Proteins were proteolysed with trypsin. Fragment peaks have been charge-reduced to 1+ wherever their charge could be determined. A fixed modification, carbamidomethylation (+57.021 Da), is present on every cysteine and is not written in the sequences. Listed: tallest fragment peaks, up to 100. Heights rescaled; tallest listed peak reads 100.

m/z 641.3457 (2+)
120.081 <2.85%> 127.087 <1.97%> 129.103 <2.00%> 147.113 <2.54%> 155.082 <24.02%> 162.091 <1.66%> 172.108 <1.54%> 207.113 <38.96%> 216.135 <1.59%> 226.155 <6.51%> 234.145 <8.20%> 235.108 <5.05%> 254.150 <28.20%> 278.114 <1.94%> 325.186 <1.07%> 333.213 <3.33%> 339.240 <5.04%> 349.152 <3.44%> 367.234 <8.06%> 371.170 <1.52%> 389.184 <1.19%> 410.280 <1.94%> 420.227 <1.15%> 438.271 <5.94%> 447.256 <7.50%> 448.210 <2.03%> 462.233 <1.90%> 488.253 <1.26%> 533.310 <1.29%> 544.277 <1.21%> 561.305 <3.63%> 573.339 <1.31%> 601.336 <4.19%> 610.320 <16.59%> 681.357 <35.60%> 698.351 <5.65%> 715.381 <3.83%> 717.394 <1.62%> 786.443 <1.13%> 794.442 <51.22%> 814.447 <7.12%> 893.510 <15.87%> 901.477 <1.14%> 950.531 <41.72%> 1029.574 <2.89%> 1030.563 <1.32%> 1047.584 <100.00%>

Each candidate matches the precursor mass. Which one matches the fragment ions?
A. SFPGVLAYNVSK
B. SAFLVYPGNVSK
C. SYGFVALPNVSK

(A)

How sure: 99%
Fragment ions:
* 120.081 = immonium F
* 127.087 = PG-CO internal
* 129.103 = y1-H2O
* 147.113 = y1
* 155.082 = PG internal
* 207.113 = a2
* 216.135 = y2-H2O
* 234.145 = y2
* 235.108 = b2
* 254.150 = PGV internal
* 278.114 = YN internal
* 333.213 = y3
* 349.152 = AYN internal
* 367.234 = PGVL internal
* 371.170 = b4-H2O
* 389.184 = b4
* 438.271 = PGVLA internal
* 447.256 = y4
* 462.233 = LAYN internal
* 488.253 = b5
* 573.339 = a6
* 601.336 = b6
* 610.320 = y5
* 681.357 = y6
* 794.442 = y7
* 893.510 = y8
* 950.531 = y9
* 1029.574 = y10-H2O
* 1030.563 = y10-NH3
* 1047.584 = y10